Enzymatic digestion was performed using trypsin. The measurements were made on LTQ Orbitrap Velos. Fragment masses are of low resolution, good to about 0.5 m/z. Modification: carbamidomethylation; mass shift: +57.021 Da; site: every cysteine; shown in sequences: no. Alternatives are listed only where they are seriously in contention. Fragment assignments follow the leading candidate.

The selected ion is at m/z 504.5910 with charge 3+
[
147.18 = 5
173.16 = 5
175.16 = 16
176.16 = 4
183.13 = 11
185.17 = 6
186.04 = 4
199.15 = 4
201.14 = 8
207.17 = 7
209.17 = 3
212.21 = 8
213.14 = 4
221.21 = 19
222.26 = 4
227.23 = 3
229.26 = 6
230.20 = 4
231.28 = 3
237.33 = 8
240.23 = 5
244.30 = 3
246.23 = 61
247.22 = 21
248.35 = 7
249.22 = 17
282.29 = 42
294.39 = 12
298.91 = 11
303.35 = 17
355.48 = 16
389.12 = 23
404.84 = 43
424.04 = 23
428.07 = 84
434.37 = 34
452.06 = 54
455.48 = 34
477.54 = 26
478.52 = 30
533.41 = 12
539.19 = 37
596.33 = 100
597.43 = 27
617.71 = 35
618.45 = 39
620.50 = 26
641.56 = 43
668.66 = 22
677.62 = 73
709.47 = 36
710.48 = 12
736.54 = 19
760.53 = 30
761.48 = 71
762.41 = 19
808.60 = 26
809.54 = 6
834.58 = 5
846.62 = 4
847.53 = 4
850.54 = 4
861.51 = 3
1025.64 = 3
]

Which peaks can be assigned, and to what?
  147.18 y1
  294.39 y2
  736.54 y6
  620.50 y10^2
  677.62 y11^2
  452.06 y11^3
  389.12 b7^2
  847.53 y7-17

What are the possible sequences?
GTNTHHQIETVFK (85%) or something else (15%)

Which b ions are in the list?
b7.